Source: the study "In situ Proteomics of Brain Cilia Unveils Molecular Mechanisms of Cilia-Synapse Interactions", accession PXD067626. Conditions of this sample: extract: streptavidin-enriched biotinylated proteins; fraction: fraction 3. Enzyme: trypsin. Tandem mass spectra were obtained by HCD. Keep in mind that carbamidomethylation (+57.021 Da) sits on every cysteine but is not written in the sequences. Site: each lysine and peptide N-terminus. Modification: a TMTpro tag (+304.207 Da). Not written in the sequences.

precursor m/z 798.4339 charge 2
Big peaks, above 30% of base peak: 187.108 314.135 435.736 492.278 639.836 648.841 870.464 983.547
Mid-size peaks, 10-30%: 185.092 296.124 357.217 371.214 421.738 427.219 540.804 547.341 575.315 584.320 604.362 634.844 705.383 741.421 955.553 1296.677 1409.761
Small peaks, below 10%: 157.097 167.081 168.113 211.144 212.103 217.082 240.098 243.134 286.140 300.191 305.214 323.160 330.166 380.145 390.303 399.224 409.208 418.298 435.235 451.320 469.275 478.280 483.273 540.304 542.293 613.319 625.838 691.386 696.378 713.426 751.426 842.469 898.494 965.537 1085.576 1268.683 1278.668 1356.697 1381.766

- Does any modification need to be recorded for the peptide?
  No modification to report.

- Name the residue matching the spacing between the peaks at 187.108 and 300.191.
  The observed gap, 113.083, agrees with the residue mass of leucine or isoleucine (L/I), 113.084.

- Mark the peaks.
  187.108 y2 +PA
300.191 y3 +L
613.319 y6 +PSE
418.298 b1 +L
547.341 b2 +E
604.362 b3 +G
741.421 b4 +H
870.464 b5 +E
983.547 b6 +L
492.278 b6^2
540.804 b7^2 +P
584.320 b8^2 +S
1296.677 b9 +E
648.841 b9^2
1409.761 b10 +L
705.383 b10^2
965.537 b6-18
483.273 b6-18^2
575.315 b8-18^2
1278.668 b9-18
639.836 b9-18^2
696.378 b10-18^2
390.303 a1
713.426 a4
842.469 a5
955.553 a6
1268.683 a9
1381.766 a10
157.097 int PS-28
167.081 int PS-18
185.092 int PS
211.144 int LP
217.082 int SE
243.134 int EL
296.124 int PSE-18
314.135 int PSE
330.166 int SEL
427.219 int ELPS
305.214 tag ion

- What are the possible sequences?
  LEGHELPSELPA (prob. 99%)

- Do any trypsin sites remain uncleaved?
  No site was missed.

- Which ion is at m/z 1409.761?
  m/z 1409.761 = b10; the first 10 residues (LEGHELPSEL), charge 1+.

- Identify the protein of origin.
  EH domain-containing protein 3 (Ehd3, Q9QXY6), residues 512 to 523.

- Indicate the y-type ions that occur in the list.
  y2, y3 and y6.